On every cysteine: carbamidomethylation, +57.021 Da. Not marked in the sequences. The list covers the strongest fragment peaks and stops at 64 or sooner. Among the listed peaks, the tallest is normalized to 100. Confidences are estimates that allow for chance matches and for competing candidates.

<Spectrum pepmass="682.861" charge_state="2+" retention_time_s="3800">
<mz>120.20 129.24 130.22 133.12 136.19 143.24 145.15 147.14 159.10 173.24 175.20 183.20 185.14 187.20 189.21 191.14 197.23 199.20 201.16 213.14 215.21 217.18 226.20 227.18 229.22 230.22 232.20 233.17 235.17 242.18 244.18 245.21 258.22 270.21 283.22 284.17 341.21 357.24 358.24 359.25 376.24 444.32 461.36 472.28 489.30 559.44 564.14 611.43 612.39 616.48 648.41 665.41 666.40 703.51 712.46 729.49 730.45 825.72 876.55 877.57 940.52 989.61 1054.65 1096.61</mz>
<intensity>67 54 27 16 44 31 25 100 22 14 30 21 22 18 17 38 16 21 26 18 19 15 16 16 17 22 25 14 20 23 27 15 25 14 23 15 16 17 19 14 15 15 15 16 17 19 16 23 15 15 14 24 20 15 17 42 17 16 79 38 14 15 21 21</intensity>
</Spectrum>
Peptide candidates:
* SSSNIFGLIVDGR	99%
Modified residues: none | Explained intensity: 40% | Bonds covered: 6 of 12
Labelled peaks:
ion	m/z
immonium F	120.20
a2	147.14
y1	175.20
y2-NH3	215.21
y2	232.20
b3-H2O	244.18
b4-H2O	358.24
b4	376.24
a5	461.36
b5-NH3	472.28
b5	489.30
y5	559.44
a7	665.41
y7-NH3	712.46
y7	729.49
y7 iso1	730.45
y8	876.55
y8 iso1	877.57
y9	989.61

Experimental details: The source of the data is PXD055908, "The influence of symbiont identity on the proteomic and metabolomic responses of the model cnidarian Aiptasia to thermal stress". Source species: Exaiptasia diaphana. Sample details: material: host tissue fraction (symbionts removed). Digestion protease: trypsin. Acquisition: HCD on Orbitrap Fusion Lumos. Fragment m/z values are accurate only to about 0.5.